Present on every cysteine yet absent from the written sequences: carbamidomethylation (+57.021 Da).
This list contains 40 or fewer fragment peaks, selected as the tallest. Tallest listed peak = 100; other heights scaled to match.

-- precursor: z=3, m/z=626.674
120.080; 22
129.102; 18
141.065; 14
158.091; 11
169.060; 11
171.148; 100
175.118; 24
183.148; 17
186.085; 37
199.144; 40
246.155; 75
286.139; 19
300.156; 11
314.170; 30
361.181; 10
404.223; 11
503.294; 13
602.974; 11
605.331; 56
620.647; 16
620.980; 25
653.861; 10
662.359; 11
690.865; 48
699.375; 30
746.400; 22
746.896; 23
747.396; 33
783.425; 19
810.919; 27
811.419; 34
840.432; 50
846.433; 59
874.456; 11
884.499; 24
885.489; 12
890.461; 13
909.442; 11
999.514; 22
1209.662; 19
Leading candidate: VVDALGNPIDGKGPIAN(deam)AR (prob. 99%)
PTMs: deamidation on N17
Elemental formula: C81H136N24O27
Calculated monoisotopic mass: 1877.0007 Da
Cleavages seen: 12 of 18
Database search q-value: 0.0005
Measured neutral mass: 1877.000 Da
Residues whose order the peaks leave open: P8-I9, G11-K12, G13-A16
Peak labels: 158.091 y1-NH3; 171.148 a2; 175.118 y1; 199.144 b2; 246.155 y2; 286.139 internal VDA; 300.156 internal DAL; 314.170 b3; 361.181 y3; 605.331 y12 2+; 662.359 y13 2+; 690.865 y14 2+; 699.375 y7; 747.396 y15 2+; 840.432 y17 2+; 884.499 y9; 999.514 y10; 1209.662 y12

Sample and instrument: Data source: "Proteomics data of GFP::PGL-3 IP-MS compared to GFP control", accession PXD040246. This sample is of Caenorhabditis elegans origin. Recorded for this sample: material: embryos; treatment: heat stress (26 °C); extract: GFP-Trap immunoprecipitation. The digesting enzyme was trypsin. Fragment spectra were generated by HCD and measured on Orbitrap Exploris 480.